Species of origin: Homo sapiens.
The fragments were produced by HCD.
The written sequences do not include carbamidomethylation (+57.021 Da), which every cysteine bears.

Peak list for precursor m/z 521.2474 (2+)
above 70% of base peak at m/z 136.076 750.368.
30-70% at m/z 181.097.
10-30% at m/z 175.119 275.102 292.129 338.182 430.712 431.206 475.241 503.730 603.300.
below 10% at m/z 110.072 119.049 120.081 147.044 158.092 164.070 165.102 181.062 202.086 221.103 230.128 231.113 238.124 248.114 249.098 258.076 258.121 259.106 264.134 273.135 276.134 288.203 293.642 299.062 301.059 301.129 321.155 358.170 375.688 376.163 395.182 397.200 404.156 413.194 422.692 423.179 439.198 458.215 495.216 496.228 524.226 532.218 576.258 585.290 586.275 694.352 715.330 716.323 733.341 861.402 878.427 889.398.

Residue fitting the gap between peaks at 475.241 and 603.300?
Taking the difference yields 128.059, in agreement with glutamine (Q), residue mass 128.059.

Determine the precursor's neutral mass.
The calculation (m/z − 1.00728) × 2 returns 1040.480 Da.

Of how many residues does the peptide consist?
A total of 7 residues.

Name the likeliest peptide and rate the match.
YQFQHYR 99%

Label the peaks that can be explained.
175.12,y1
338.18,y2
475.24,y3
603.30,y4
750.37,y5
375.69,y5^2
878.43,y6
292.13,b2
439.20,b3
158.09,y1-17
321.16,y2-17
458.22,y3-17
585.29,y4-18
586.28,y4-17
293.64,y4-17^2
733.34,y5-17
861.40,y6-17
431.21,y6-17^2
275.10,b2-17
264.13,a2
273.14,int(HY-28)
276.13,int(QF)
301.13,int(HY)
413.19,int(FQH)
576.26,int(FQHY)
110.07,immonium H
120.08,immonium F
136.08,immonium Y

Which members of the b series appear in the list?
b2 and b3.

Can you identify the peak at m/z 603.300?
The peak at m/z 603.300 is the ion y4, which here means the last 4 residues (QHYR), charge 1+.